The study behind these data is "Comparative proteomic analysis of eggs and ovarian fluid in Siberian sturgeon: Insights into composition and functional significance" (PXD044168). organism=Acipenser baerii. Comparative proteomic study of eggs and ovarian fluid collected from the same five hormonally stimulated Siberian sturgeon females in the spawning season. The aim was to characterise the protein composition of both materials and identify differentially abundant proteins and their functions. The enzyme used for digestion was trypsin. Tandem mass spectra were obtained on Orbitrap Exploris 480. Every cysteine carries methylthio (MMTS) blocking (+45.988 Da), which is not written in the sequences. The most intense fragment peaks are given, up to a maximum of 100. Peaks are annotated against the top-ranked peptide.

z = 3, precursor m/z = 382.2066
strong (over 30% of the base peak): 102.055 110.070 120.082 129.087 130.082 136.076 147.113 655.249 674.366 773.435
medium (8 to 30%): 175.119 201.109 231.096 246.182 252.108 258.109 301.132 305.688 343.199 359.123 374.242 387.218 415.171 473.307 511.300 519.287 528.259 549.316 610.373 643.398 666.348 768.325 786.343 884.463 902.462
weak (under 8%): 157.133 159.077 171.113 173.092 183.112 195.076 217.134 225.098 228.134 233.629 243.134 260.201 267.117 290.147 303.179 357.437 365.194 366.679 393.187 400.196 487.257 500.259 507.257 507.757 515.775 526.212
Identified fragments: 147.113 y1, 246.182 y2, 473.307 y4, 610.373 y5, 305.688 y5++, 773.435 y6, 387.218 y6++, 902.462 y7, 243.134 b2, 786.343 b6, 884.463 y7-H2O, 507.257 y8-H2O++, 507.757 y8-NH3++, 768.325 b6-H2O, 365.194 internal HNL, 415.171 internal YHN, 528.259 internal YHNL, 102.055 Imm-E, 110.070 Imm-H, 136.076 Imm-Y
Top hit: LEEYHNLVK - 99%
Formula: C52H81N13O16; Intensity explained: 42%; Bond coverage: 7 of 8; Order taken from the database: L1-E2